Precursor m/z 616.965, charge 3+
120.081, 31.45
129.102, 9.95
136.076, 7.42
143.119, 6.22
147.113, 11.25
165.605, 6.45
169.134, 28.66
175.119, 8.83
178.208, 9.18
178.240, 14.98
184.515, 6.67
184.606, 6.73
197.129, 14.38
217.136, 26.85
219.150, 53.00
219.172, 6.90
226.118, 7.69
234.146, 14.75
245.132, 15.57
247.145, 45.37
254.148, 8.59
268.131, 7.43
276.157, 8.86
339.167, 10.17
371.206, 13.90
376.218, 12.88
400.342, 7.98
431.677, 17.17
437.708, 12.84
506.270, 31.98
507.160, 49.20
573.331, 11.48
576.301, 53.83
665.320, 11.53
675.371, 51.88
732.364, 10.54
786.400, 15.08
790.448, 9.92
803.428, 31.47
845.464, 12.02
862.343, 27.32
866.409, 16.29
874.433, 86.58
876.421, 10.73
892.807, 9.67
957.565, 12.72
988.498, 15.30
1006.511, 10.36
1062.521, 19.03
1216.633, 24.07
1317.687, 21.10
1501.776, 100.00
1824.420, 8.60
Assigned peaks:
- y1, 147.113
- y2, 234.146
- y4, 376.218
- y6, 576.301
- y7, 675.371
- y8, 803.428
- b7, 862.343
- y1-H2O, 129.102
- y8-NH3, 786.400
- b3-NH3, 339.167
- int. PM[Oxidation]M[Oxidation]D, 507.160
Call: QVQPM[Oxidation]M[Oxidation]DLAQVAEAASK, 90%
Modified residues: oxidation on M5 and oxidation on M6
Elemental formula: C76H129N21O28S2
Theoretical neutral mass: 1847.8757 Da
Share of listed intensity explained: 27%
Bond coverage: 7 of 16
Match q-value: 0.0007
Protein match: Eukaryotic translation initiation factor 3 subunit F (LOC113506587, A0A7E5WWK3)
Precursor neutral mass: 1847.873 Da

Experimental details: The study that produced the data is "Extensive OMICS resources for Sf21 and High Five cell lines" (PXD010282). The study covers Spodoptera frugiperda and Trichoplusia ni. Recorded for this sample: strain: High Five; material: cells; extract: tryptic peptides, high pH reversed-phase prefractionated; method: MaxQuant Andromeda peak list, HCD FTMS. Enzyme: trypsin. Peaks come from MaxQuant's processed lists, in which most multiply charged fragments are given as 1+.